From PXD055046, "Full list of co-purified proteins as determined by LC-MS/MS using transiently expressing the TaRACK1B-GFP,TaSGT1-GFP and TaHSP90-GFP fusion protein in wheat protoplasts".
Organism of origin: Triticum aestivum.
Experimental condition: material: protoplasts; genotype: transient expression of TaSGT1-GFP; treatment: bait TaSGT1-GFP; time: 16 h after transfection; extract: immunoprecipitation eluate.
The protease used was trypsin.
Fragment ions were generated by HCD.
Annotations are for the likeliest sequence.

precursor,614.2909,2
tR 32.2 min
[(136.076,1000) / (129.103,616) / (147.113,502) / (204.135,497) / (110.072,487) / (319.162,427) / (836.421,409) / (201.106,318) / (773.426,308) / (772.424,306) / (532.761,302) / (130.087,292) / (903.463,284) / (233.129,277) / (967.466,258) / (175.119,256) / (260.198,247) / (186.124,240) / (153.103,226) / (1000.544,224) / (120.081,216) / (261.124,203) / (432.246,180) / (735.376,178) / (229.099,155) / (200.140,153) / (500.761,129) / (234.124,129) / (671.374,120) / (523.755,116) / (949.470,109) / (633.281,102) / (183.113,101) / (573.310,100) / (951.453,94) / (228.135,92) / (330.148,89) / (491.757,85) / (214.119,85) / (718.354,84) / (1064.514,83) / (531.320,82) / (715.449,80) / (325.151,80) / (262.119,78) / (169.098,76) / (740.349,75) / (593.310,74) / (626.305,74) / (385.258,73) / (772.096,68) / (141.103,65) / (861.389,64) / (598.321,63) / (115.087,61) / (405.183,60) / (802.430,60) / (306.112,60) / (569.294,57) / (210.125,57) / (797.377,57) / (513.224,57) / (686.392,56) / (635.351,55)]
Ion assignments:
y1: 147.11
y2: 204.14
y3: 319.16
y4: 432.25
y5: 531.32
y7: 735.38
y8: 836.42
y9: 967.47
y10: 1064.51
y10^2+: 532.76
b2: 261.12
y1-18: 129.10
y1-17: 130.09
y2-18: 186.12
y7-64: 671.37
y8-64: 772.42
y9-64: 903.46
y10-64^2+: 500.76
y10-18^2+: 523.76
a2: 233.13
int. PM-28: 201.11
int. PM: 229.10
int. TGM(ox): 306.11
int. PMT: 330.15
int. TGM(ox)V: 405.18
imm. Y: 136.08
y8-64 isotope: 773.43
Peptide matches:
1. YPMTGM(ox)VLN(deam)GK (0.99)
PTMs: oxidation on M6 and deamidation on N9; Elemental formula: C53H86N12O17S2; Calculated monoisotopic mass: 1226.5675 Da; Precursor mass error: -0.2 ppm; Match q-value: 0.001